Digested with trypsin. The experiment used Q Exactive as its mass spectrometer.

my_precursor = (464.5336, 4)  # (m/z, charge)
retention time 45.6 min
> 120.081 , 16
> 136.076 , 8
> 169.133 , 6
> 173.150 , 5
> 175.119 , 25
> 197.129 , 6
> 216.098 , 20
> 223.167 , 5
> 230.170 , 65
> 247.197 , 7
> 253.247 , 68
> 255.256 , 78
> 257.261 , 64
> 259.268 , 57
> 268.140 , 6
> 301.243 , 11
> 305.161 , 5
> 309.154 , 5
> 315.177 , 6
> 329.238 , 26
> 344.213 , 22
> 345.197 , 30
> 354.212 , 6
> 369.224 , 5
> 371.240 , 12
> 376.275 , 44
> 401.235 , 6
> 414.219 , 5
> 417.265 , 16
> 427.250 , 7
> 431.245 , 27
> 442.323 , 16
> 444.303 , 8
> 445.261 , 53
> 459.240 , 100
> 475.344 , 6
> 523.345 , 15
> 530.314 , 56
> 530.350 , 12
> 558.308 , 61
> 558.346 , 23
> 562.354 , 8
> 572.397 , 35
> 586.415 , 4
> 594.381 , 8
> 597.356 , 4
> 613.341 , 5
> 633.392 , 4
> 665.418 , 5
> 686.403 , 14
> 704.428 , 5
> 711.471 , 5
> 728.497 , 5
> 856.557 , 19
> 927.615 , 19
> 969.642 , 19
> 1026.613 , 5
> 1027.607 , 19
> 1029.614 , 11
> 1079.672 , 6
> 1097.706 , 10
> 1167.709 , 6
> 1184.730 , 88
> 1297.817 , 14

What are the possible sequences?
(+229.16)-DNVISQIQRPVK(+229.16) (confidence 0.99)

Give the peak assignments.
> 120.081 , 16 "n/a"
> 136.076 , 8 "n/a"
> 169.133 , 6 "n/a"
> 173.150 , 5 "n/a"
> 175.119 , 25 "n/a"
> 197.129 , 6 "n/a"
> 216.098 , 20 "n/a"
> 223.167 , 5 "n/a"
> 230.170 , 65 "whole tag"
> 247.197 , 7 "n/a"
> 253.247 , 68 "n/a"
> 255.256 , 78 "n/a"
> 257.261 , 64 "n/a"
> 259.268 , 57 "n/a"
> 268.140 , 6 "n/a"
> 301.243 , 11 "n/a"
> 305.161 , 5 "n/a"
> 309.154 , 5 "n/a"
> 315.177 , 6 "n/a"
> 329.238 , 26 "n/a"
> 344.213 , 22 "n/a"
> 345.197 , 30 "b1"
> 354.212 , 6 "n/a"
> 369.224 , 5 "n/a"
> 371.240 , 12 "n/a"
> 376.275 , 44 "y1"
> 401.235 , 6 "n/a"
> 414.219 , 5 "n/a"
> 417.265 , 16 "n/a"
> 427.250 , 7 "n/a"
> 431.245 , 27 "a2"
> 442.323 , 16 "n/a"
> 444.303 , 8 "n/a"
> 445.261 , 53 "n/a"
> 459.240 , 100 "b2"
> 475.344 , 6 "y2"
> 523.345 , 15 "n/a"
> 530.314 , 56 "a3"
> 530.350 , 12 "n/a"
> 558.308 , 61 "b3"
> 558.346 , 23 "n/a"
> 562.354 , 8 "n/a"
> 572.397 , 35 "y3"
> 586.415 , 4 "n/a"
> 594.381 , 8 "n/a"
> 597.356 , 4 "n/a"
> 613.341 , 5 "n/a"
> 633.392 , 4 "n/a"
> 665.418 , 5 "n/a"
> 686.403 , 14 "n/a"
> 704.428 , 5 "n/a"
> 711.471 , 5 "y4-17"
> 728.497 , 5 "y4"
> 856.557 , 19 "y5"
> 927.615 , 19 "n/a"
> 969.642 , 19 "y6"
> 1026.613 , 5 "n/a"
> 1027.607 , 19 "n/a"
> 1029.614 , 11 "n/a"
> 1079.672 , 6 "n/a"
> 1097.706 , 10 "y7"
> 1167.709 , 6 "y8-17"
> 1184.730 , 88 "y8"
> 1297.817 , 14 "y9"

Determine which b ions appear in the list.
b1, b2 and b3.

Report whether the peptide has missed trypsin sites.
Count: 0.